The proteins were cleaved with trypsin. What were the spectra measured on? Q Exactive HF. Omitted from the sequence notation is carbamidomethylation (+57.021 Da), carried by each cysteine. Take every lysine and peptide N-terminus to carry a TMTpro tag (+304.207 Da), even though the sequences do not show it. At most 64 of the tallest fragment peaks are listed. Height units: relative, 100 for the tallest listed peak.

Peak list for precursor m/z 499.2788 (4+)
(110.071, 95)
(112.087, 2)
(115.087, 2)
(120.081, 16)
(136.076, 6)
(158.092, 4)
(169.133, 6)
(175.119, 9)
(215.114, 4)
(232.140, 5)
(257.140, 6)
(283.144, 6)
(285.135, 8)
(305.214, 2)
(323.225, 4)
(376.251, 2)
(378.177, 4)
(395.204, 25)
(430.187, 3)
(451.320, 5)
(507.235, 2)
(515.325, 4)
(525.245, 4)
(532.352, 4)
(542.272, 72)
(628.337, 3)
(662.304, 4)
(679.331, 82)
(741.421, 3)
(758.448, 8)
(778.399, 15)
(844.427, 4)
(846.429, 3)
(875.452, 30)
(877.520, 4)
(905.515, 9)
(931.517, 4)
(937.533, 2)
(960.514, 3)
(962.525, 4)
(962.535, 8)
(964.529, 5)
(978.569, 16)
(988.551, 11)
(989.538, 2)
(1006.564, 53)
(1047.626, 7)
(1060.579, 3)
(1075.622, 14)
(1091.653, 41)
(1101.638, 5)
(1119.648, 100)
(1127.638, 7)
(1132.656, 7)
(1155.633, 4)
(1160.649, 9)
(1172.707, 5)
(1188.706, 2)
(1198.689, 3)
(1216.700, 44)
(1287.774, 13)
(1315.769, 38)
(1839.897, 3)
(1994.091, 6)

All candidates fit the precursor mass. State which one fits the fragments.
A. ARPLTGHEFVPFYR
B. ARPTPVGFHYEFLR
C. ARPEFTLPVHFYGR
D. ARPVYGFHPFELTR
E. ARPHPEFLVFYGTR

Candidate C.

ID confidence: 99%
Assignments:
175.119 y1+ +R
232.140 y2+ +G
395.204 y3+ +Y
542.272 y4+ +F
679.331 y5+ +H
778.399 y6+ +V
875.452 y7+ +P
376.251 b1+ +A
532.352 b2+ +R
758.448 b4+ +PE
905.515 b5+ +F
1006.564 b6+ +T
1119.648 b7+ +L
1216.700 b8+ +P
1315.769 b9+ +V
158.092 y1-NH3+
215.114 y2-NH3+
378.177 y3-NH3+
525.245 y4-NH3+
662.304 y5-NH3+
515.325 b2-NH3+
741.421 b4-NH3+
989.538 b6-NH3+
1101.638 b7-H2O+
1198.689 b8-H2O+
877.520 a5+
978.569 a6+
1091.653 a7+
1188.706 a8+
1287.774 a9+
1994.091 precursor+
257.140 int(HF-CO)
285.135 int(HF)
110.071 imm H
112.087 imm R-NH3
120.081 imm F
136.076 imm Y
305.214 intact tag